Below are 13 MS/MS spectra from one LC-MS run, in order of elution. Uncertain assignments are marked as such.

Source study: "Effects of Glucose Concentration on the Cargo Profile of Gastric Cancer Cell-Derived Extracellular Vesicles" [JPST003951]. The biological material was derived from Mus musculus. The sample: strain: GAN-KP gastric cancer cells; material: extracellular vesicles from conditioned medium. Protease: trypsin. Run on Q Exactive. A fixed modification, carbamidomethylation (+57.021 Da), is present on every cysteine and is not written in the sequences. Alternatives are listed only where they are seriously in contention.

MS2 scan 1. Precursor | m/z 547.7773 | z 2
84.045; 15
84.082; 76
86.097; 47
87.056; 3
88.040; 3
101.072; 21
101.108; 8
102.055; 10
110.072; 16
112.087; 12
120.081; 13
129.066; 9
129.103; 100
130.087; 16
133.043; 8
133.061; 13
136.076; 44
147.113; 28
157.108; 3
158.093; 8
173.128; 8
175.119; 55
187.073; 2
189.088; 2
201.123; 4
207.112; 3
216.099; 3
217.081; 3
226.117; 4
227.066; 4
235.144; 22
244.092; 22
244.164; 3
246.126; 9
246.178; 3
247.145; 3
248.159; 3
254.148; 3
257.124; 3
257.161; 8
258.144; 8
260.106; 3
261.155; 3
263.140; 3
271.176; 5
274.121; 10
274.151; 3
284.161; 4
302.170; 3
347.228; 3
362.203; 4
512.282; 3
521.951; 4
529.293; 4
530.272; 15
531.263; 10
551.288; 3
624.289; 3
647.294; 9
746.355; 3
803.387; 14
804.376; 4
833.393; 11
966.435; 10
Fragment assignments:
ion	m/z
y1	175.119
y6	647.294
y7	746.355
y8	803.387
y9	966.435
y1-18	157.108
y1-17	158.093
b2-18	274.151
a1	101.108
VGT internal	258.144
imm K-17	84.082
imm R-17	112.087
imm C(cam)	133.043
imm Y	136.076
Leading candidate: KYGVGTCGPR
Certainty: likely
Next best: none close

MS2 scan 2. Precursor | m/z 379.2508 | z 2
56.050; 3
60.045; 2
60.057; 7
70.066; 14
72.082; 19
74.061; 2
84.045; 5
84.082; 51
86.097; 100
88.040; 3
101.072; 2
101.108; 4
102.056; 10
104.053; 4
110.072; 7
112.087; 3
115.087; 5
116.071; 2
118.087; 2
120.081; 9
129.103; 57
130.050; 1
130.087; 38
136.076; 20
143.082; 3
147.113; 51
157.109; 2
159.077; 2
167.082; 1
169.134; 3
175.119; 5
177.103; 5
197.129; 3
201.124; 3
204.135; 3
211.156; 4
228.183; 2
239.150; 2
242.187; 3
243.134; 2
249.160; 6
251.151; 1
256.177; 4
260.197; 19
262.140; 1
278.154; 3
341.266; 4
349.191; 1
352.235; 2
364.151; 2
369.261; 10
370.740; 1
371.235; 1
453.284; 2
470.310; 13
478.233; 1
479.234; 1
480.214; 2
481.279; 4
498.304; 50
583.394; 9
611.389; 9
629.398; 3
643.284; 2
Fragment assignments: none made
Leading candidate: unknown

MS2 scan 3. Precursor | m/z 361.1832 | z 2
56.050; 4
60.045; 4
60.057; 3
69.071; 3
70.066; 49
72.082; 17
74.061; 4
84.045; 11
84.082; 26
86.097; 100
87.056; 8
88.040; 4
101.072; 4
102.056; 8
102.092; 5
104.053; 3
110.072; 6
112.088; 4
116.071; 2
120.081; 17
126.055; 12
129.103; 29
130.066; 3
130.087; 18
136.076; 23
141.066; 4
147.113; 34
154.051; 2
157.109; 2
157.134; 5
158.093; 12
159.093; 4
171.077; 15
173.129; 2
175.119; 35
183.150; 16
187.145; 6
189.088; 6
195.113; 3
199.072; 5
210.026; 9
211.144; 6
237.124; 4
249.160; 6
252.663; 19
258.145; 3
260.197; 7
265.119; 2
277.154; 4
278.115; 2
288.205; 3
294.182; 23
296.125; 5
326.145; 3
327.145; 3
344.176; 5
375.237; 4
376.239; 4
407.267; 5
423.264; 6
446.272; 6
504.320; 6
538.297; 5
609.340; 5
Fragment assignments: none made
Leading candidate: unknown

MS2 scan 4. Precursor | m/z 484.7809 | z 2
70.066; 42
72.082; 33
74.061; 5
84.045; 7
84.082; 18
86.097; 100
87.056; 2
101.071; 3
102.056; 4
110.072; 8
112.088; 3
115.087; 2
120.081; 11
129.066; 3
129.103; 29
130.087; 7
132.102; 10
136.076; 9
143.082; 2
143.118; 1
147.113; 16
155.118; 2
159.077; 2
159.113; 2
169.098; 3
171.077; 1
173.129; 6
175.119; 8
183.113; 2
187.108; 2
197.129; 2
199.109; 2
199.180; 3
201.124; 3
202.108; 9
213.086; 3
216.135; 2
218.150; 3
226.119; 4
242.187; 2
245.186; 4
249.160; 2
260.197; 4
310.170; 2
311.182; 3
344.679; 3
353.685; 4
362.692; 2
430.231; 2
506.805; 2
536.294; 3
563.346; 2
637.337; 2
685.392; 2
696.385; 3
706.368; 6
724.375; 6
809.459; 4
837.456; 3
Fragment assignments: none made
Leading candidate: unknown

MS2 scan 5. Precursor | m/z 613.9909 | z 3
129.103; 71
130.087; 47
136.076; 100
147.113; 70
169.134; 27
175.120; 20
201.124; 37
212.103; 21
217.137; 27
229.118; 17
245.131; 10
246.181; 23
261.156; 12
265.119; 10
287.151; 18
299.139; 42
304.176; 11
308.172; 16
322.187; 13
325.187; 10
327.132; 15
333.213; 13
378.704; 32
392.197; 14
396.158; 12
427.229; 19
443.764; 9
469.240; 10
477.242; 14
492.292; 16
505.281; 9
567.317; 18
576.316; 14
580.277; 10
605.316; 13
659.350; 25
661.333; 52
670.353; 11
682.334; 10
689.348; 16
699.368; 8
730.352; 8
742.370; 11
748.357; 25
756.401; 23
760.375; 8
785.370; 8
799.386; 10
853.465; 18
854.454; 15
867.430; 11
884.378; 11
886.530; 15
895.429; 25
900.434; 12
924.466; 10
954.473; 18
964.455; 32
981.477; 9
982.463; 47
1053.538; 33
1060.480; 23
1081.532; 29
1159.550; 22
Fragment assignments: none made
Leading candidate: unassigned

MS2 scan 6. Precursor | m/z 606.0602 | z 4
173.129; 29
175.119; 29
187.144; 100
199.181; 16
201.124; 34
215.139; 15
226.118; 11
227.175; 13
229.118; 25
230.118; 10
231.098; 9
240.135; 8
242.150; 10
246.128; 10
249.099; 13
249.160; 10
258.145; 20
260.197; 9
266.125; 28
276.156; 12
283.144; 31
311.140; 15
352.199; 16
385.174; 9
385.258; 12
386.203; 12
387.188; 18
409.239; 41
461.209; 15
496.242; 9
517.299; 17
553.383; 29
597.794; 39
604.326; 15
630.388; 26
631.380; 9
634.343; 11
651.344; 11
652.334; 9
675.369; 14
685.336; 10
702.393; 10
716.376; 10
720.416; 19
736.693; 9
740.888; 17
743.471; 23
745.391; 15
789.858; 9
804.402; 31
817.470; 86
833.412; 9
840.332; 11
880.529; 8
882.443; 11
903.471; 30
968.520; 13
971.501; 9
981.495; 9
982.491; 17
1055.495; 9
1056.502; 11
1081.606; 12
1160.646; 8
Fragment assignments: none made
Leading candidate: none found

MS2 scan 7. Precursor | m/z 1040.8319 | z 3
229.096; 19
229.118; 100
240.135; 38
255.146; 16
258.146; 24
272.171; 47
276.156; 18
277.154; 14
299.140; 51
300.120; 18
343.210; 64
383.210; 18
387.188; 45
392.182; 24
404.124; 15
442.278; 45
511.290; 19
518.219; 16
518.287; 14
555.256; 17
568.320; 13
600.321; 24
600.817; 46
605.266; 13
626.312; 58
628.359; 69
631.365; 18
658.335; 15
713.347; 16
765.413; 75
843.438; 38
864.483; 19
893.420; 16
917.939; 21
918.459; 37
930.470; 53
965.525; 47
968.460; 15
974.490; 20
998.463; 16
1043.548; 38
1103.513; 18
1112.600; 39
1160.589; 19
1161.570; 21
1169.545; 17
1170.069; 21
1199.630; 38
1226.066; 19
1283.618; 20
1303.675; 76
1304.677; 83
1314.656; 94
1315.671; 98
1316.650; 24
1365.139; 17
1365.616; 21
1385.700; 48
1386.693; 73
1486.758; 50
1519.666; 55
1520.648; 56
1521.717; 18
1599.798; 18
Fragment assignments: none made
Leading candidate: no confident match

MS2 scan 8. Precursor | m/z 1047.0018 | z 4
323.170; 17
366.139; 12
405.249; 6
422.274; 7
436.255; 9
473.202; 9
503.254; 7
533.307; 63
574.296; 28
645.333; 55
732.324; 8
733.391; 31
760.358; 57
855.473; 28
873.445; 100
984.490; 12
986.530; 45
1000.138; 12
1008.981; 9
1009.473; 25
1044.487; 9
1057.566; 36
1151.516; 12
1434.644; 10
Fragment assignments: none made
Leading candidate: not identified

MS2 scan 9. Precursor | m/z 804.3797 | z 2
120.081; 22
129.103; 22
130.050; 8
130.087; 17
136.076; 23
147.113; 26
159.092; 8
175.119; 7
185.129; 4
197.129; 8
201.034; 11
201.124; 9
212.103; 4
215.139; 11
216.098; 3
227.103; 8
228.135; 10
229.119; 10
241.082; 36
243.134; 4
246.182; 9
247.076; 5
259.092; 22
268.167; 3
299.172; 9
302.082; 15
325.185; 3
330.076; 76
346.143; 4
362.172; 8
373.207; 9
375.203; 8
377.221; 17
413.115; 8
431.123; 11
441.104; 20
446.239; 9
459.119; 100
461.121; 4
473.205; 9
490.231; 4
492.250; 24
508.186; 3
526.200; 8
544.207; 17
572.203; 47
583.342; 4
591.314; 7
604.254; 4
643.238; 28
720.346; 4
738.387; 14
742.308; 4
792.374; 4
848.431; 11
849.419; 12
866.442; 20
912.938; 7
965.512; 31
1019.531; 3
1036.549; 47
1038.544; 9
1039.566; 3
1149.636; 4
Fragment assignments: none made
Leading candidate: not identified

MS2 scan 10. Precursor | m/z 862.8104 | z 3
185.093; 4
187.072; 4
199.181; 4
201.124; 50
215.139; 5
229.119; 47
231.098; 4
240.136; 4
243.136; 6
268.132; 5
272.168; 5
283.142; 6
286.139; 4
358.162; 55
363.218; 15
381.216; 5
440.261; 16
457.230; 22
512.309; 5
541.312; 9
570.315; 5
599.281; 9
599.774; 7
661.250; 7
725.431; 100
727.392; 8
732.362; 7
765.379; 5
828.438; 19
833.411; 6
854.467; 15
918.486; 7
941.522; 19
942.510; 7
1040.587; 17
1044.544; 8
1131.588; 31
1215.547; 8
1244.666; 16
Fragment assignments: none made
Leading candidate: unidentified

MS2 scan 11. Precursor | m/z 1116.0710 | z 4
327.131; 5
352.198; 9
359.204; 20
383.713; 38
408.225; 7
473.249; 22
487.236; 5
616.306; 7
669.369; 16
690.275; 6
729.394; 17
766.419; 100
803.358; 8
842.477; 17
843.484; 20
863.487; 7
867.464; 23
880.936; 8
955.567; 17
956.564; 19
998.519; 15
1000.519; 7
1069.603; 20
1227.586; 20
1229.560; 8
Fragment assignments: none made
Leading candidate: none found

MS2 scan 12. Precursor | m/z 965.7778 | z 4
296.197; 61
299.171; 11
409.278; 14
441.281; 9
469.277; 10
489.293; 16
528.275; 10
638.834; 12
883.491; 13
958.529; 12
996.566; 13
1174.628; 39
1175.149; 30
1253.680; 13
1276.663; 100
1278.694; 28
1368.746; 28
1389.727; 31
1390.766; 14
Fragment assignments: none made
Leading candidate: no peptide assigned

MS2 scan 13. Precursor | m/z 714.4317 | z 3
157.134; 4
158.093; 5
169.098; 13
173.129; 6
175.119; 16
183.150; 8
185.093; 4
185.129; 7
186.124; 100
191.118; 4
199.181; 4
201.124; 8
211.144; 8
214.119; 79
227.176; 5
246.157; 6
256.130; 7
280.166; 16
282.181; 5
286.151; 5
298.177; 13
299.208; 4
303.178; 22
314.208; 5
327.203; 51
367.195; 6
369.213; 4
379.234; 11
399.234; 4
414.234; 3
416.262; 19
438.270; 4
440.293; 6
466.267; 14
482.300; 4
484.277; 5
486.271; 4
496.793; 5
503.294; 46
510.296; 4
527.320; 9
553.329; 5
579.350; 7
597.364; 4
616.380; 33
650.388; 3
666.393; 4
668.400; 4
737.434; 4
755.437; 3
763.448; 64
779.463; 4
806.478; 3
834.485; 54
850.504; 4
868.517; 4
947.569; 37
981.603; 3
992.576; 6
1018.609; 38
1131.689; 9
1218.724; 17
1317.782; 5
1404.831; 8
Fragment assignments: none made
Leading candidate: unassigned